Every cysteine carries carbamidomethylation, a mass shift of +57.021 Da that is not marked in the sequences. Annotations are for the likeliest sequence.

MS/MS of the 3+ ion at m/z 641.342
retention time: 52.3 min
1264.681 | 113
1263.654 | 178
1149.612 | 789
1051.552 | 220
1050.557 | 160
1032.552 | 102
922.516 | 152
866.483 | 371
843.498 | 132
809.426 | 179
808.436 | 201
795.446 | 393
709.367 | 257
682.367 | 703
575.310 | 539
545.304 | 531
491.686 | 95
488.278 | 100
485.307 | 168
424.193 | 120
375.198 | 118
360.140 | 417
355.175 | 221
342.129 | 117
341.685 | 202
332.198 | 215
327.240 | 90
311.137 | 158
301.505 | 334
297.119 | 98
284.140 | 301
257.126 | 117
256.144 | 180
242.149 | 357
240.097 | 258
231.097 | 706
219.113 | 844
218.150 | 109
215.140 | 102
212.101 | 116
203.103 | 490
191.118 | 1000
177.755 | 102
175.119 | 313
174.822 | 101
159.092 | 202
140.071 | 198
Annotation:
mz,ion
175.12,y1+
375.20,y3+
488.28,y4+
545.30,y5+
682.37,y6+
341.69,y6++
795.45,y7+
866.48,y8+
1149.61,y10+
575.31,y10++
1263.65,y11+
219.11,b2+
332.20,b3+
191.12,a2+
212.10,internal-NP
242.15,internal-LQ
256.14,internal-PW-CO
257.13,internal-QQ
284.14,internal-PW
355.18,internal-PWA
159.09,imm. W
Top hit: AFLQQANPWALHGIAER
Est. probability: 99%
PTMs: none
Calculated monoisotopic mass: 1920.9959 Da
Matched intensity: 60%
Backbone bonds with an ion: 11 of 16
From protein: Cobaltochelatase subunit CobN (cobN, A0ABY6I545)
Organism: Streptomyces peucetius
Measured neutral mass: 1921.004 Da
Order taken from the database: A1-F2, Q4-A6, P8-W9, A15-E16

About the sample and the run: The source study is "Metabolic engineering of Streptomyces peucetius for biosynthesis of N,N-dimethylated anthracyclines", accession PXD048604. Source organism: Streptomyces peucetius subsp. caesius. Digestion: trypsin. Mass spectrometer: Q Exactive HF. Fragmentation method: HCD.